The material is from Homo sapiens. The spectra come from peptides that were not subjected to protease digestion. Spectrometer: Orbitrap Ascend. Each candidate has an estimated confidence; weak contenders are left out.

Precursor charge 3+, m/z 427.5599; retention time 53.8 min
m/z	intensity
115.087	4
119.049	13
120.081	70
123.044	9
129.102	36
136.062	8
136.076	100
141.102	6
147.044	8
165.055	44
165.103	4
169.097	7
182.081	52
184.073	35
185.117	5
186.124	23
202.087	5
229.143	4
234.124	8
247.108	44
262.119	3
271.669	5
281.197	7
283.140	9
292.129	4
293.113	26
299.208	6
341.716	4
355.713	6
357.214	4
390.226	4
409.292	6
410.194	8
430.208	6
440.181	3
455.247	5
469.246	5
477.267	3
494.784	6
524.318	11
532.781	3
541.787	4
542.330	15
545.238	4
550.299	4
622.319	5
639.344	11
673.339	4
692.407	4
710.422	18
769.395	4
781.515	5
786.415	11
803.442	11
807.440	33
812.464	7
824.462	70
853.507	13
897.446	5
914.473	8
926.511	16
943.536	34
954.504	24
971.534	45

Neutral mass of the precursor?
(m/z − 1.00728) × 3 = 1279.658 Da.

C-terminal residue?
Y = tyrosine.

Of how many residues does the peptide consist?
11 amino acid residues.

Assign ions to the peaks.
182.081 = y1 +Y | 186.124 = b2 +GK | 299.208 = b3 +L | 542.330 = b5 +KD | 271.669 = b5(2+) | 710.422 = b7 +PA | 355.713 = b7(2+) | 824.462 = b8 +N | 971.534 = b9 +F | 550.299 = b10(2+) +Q | 292.129 = y2-H2O | 293.113 = y2-NH3 | 440.181 = y3-NH3 | 169.097 = b2-NH3 | 281.197 = b3-H2O | 141.102 = b3-H2O(2+) | 409.292 = b4-H2O | 524.318 = b5-H2O | 692.407 = b7-H2O | 807.440 = b8-NH3 | 954.504 = b9-NH3 | 477.267 = b9-H2O(2+) | 541.787 = b10-NH3(2+) | 943.536 = a9 | 234.124 = internal NF-CO | 262.119 = internal NF | 283.140 = internal PAN | 357.214 = internal LKD | 430.208 = internal PANF | 120.081 = Imm-F | 136.076 = Imm-Y

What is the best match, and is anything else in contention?
GKLKDPANFQY
Probability correct: 99%

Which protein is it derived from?
NAD(P)H dehydrogenase [quinone] 1 (NQO1, P15559), residues 58 to 68.

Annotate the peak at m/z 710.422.
The identity of the m/z 710.422 peak is b7: the first 7 residues (GKLKDPA), charge 1+.

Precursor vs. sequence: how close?
Theoretical m/z 427.5593; mass error +1.4 ppm.

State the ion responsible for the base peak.
At m/z 136.076 the ion is Imm-Y, which denotes the immonium ion of tyrosine.